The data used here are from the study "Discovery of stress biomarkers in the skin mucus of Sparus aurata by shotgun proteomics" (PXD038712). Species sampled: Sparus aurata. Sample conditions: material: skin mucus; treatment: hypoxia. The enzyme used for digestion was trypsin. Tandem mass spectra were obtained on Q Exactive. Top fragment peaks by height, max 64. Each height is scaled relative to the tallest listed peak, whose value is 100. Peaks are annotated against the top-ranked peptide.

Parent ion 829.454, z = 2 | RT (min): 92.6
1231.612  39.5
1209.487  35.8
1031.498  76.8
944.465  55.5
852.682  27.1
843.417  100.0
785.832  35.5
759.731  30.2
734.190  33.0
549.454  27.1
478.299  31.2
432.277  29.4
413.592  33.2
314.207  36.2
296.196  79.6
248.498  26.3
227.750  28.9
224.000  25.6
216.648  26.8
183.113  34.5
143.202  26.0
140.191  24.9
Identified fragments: 183.113 b2-H2O | 296.196 b3-H2O | 314.207 b3 | 843.417 y7 | 944.465 y8 | 1031.498 y9 | 1231.612 y11
Best hit: VTLLSLSTPENNEIK (prob. 90%)
Modified residues: none; Matched intensity: 49%; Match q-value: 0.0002; Protein: Receptor-type tyrosine-protein phosphatase C (ptprc, A0A671Y4P1); Species: Sparus aurata; Residues whose order the peaks leave open: V1-L3, S5-L6, P9-K15